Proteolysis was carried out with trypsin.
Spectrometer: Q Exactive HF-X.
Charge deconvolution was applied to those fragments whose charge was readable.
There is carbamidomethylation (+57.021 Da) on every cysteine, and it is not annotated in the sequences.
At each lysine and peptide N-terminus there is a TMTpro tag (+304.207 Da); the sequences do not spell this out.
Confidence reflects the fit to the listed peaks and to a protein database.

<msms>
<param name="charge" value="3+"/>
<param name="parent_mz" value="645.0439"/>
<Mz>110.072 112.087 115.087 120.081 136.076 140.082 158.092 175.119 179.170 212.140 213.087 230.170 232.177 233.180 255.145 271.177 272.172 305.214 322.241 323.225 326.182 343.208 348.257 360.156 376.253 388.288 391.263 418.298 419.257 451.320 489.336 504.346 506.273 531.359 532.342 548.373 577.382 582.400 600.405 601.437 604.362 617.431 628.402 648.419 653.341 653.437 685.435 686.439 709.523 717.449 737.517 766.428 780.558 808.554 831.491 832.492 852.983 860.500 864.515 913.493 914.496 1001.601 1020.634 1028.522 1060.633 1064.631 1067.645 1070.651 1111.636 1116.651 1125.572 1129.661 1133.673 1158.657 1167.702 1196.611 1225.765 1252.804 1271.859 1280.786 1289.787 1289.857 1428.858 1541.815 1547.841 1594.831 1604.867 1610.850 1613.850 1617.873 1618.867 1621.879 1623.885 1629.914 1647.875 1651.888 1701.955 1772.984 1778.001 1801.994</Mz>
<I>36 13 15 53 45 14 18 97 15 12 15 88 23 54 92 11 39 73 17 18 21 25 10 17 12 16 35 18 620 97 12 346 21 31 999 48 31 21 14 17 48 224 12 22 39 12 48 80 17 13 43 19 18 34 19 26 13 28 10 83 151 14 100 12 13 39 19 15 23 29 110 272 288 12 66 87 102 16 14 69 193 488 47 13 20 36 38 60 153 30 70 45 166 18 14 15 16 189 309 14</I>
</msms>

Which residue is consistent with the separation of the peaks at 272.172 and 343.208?
Taking the difference yields 71.036, in agreement with alanine (A), residue mass 71.037.

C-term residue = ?
R, arginine.

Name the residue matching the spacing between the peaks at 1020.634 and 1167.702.
Observed 147.068, residue mass 147.068, matched to phenylalanine (F).

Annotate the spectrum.
175.119 -> y1 +R | 272.172 -> y2 +P | 343.208 -> y3 +A | 506.273 -> y4 +Y | 653.341 -> y5 +F | 766.428 -> y6 +I | 913.493 -> y7 +F | 1028.522 -> y8 +D | 1125.572 -> y9 +P | 1196.611 -> y10 +A | 737.517 -> b1 +K | 808.554 -> b2 +A | 1020.634 -> b4 +PD | 1167.702 -> b5 +F | 1280.786 -> b6 +I | 158.092 -> y1-NH3 | 255.145 -> y2-NH3 | 326.182 -> y3-NH3 | 709.523 -> a1 | 780.558 -> a2 | 112.087 -> immonium R-NH3 | 120.081 -> immonium F | 136.076 -> immonium Y | 305.214 -> tag ion

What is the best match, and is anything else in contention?
KAPDFIFYAPR - 99%

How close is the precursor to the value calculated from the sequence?
Theoretical m/z = 645.0446, thus error = -1.0 ppm.